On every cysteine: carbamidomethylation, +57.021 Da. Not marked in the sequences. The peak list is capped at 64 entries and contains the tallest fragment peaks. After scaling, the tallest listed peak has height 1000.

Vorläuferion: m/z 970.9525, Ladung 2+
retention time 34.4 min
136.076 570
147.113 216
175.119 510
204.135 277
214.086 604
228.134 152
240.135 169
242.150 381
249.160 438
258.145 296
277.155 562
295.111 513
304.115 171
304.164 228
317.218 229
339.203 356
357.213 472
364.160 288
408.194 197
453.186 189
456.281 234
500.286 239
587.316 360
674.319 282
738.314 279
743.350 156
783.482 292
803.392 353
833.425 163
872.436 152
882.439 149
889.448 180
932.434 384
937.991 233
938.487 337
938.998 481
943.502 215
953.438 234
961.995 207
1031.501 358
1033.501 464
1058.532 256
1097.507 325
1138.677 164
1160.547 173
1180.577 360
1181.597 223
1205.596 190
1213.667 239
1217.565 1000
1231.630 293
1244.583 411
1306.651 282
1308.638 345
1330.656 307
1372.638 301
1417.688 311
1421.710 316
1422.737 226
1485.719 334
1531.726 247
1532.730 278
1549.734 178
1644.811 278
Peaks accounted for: 136.08 (immonium Y), 147.11 (y1+), 204.14 (y2+), 317.22 (y3+), 783.48 (y8+), 943.50 (y9+), 1058.53 (y10+), 1205.60 (y11+), 1306.65 (y12+), 1417.69 (y13-H2O+), 1531.73 (y15-H2O+), 1532.73 (y15-H2O+ M+1), 1549.73 (y15+)
Best hit: GGGGYGGETFDCPANALLGK
Certainty: 90%
Next best: none
Formula: C83H125N23O29S
Mass error: +8.8 ppm
Share of listed intensity explained: 18%
Bonds covered: 9 of 19
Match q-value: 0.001
Precursor neutral mass: 1939.890 Da
Order not shown by the fragments: G1-Y5, G6-E8, P13-L17

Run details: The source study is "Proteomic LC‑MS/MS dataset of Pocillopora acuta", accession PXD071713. The analysed material came from Pocillopora acuta. enzyme=trypsin. Peptides were fragmented with HCD and the spectra were recorded on Q Exactive HF.